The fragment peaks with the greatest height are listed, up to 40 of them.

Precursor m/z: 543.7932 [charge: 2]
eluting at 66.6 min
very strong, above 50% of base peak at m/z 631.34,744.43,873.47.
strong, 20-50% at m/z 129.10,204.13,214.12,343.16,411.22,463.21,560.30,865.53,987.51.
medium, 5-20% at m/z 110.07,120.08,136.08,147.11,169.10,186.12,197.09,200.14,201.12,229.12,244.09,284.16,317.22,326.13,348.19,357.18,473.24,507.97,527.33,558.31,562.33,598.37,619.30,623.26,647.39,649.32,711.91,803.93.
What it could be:
  VNELANELGK, probability 0.99
Molecular formula: C46H79N13O17 | Error: +0.1 ppm | Protein match: Translation initiation factor IF-2 (CLOSTASPAR_03904, C0D3R3) | Location: 3-12 | Protein's organism: [Clostridium] asparagiforme | Order not shown by the fragments: N6-E7
Marked peaks: 129.10 y1-H2O, 147.11 y1, 186.12 a2, 197.09 b2-NH3, 204.13 y2, 214.12 b2, 244.09 internal NE, 317.22 y3, 326.13 b3-NH3, 343.16 b3, 357.18 internal NEL, 560.30 y5, 631.34 y6, 744.43 y7, 873.47 y8, 987.51 y9

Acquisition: The sample: material: cell lysate; treatment: vehicle (DMSO); time: 4 h. Proteolysis was carried out with trypsin. Acquisition instrument: Orbitrap Fusion.